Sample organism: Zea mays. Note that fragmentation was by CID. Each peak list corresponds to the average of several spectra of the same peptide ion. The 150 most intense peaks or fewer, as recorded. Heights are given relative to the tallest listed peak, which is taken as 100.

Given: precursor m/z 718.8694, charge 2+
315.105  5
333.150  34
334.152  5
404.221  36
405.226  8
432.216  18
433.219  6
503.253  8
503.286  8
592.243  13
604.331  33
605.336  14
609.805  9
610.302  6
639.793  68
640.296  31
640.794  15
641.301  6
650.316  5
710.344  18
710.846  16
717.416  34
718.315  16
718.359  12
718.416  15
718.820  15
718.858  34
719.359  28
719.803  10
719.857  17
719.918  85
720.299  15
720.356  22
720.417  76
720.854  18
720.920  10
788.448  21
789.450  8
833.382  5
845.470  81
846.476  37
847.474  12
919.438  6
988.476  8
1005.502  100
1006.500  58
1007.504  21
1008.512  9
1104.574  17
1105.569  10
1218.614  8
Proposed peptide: FANVC[+57.0215]GALTVTQR
Estimated probability: 99%
Modified residues: carbamidomethylation on C5 | Elemental formula: C61H101N19O19S | Monoisotopic mass: 1435.7242 Da | Residues whose order the peaks leave open: F1-A2, A7-L8, T11-R13
Annotated peaks: 333.150 (b3); 334.152 (b3 isotope); 404.221 (y3); 405.226 (y3 isotope); 432.216 (b4); 433.219 (b4 isotope); 503.253 (y9²⁺); 503.286 (y4); 592.243 (b5); 604.331 (y5); 605.336 (y5 isotope); 609.805 (y11²⁺); 610.302 (y11²⁺ isotope); 710.344 (precursor-NH3²⁺); 710.846 (precursor-NH3²⁺ isotope); 718.858 (precursor²⁺); 719.359 (precursor²⁺ isotope); 719.857 (precursor²⁺ 2nd isotope); 720.356 (precursor²⁺ 3rd isotope); 788.448 (y7); 789.450 (y7 isotope); 833.382 (b8); 845.470 (y8); 846.476 (y8 isotope); 847.474 (y8 2nd isotope); 988.476 (y9-NH3); 1005.502 (y9); 1006.500 (y9 isotope); 1007.504 (y9 2nd isotope); 1008.512 (y9 3rd isotope); 1104.574 (y10); 1105.569 (y10 isotope); 1218.614 (y11)